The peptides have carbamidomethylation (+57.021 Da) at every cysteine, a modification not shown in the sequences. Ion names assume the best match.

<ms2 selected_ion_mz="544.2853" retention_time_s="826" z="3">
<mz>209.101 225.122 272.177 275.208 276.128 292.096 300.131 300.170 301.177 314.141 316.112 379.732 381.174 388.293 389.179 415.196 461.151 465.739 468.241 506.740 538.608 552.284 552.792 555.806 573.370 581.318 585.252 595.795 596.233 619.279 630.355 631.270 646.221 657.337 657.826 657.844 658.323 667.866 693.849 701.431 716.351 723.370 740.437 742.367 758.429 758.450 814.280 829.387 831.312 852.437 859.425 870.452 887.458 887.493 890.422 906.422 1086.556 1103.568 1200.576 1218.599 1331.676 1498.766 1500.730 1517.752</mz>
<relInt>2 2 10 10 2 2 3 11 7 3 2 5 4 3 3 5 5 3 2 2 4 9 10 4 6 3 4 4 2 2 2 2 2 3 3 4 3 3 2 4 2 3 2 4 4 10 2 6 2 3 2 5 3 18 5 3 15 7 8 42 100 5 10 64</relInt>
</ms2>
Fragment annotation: 272.177 [a2], 275.208 [y2], 300.131 [internal GQN], 300.170 [b2], 316.112 [internal EEG], 379.732 [y7++], 388.293 [y3], 415.196 [internal WLD], 461.151 [internal DSEE], 538.608 [precursor-NH3+++], 552.284 [y10++], 573.370 [y5], 657.337 [y12-H2O++], 657.826 [y12-NH3++], 657.844 [y12-H2O++ iso1], 658.323 [y12-NH3++ iso1], 701.431 [y6], 758.450 [y7], 887.493 [y8], 1103.568 [y10], 1200.576 [y11-H2O], 1218.599 [y11], 1331.676 [y12], 1500.730 [y13-NH3], 1517.752 [y13]
Peptide call: IWLDSEEGQNAIKK
Confidence in the match: very high
Formula: C72H115N19O24
Monoisotopic mass: 1629.8362 Da
Mass error: -1.3 ppm
Explained intensity: 71%
Bond coverage: 10 of 13
From protein: 3-hydroxy-3-methylglutaryl-coenzyme A reductase 1 (HMG1, P12683)
Protein positions: 762-775
Precursor neutral mass: 1629.834 Da

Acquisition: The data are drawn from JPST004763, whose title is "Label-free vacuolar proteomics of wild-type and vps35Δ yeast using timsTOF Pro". Species: Saccharomyces cerevisiae. Conditions of this sample: strain: BY4741; material: isolated vacuoles; genotype: vps35 deletion; time: stationary phase. Digestion protease: trypsin. Instrument: timsTOF Pro.